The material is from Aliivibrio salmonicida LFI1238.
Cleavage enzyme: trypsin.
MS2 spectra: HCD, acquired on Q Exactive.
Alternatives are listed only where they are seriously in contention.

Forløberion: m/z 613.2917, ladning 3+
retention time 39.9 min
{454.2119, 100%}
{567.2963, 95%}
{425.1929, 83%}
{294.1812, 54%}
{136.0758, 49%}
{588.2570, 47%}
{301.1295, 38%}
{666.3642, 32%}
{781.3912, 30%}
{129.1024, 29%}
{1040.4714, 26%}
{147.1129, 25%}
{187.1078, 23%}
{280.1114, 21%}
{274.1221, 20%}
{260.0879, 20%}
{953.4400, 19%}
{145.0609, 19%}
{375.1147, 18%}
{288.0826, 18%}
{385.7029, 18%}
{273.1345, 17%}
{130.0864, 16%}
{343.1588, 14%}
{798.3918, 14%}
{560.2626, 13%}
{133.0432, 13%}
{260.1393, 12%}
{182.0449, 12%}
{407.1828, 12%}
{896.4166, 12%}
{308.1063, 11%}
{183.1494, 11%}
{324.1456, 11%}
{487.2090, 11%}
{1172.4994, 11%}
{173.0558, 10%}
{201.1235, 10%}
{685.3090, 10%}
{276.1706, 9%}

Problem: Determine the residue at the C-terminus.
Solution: Residue: lysine (K).

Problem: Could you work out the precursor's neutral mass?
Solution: The neutral mass is 1836.853 Da, from (m/z − 1.00728) × 3.

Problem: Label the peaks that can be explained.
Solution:
ion	m/z
y1-H2O	129.1024
y1-NH3	130.0864
imm C(cam)	133.0432
imm Y	136.0758
int SG	145.0609
y1	147.1129
int GD	173.0558
int LS	201.1235
int SGD	260.0879
a2	260.1393
int HY-CO	273.1345
int IC[Carbamidomethyl]	274.1221
y2-H2O	276.1706
int C[Carbamidomethyl]F-CO	280.1114
int GDD	288.0826
y2	294.1812
int HY	301.1295
int C[Carbamidomethyl]F	308.1063
int WH	324.1456
b5 2+	343.1588
int SGDD	375.1147
b3-H2O	407.1828
b3	425.1929
y3	454.2119
int WHY	487.2090
a4	560.2626
y4	567.2963
b4	588.2570
y5	666.3642
b5	685.3090
y6	781.3912
b6	798.3918
y7	896.4166
y8	953.4400
y9	1040.4714
b10	1172.4994

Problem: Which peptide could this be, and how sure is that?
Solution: TWHYPLSGDDVIC[Carbamidomethyl]FK
How sure: very strong
Lower-ranked matches: none in contention

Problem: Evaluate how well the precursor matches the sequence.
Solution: The expected m/z is 613.2908, making the error +1.5 ppm.

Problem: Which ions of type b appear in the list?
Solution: b3, b4, b5, b6 and b10.

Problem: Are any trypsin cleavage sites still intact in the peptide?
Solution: Count: 0.

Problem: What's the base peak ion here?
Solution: It is y3 at m/z 454.2119: the last 3 residues (CFK), charge 1+.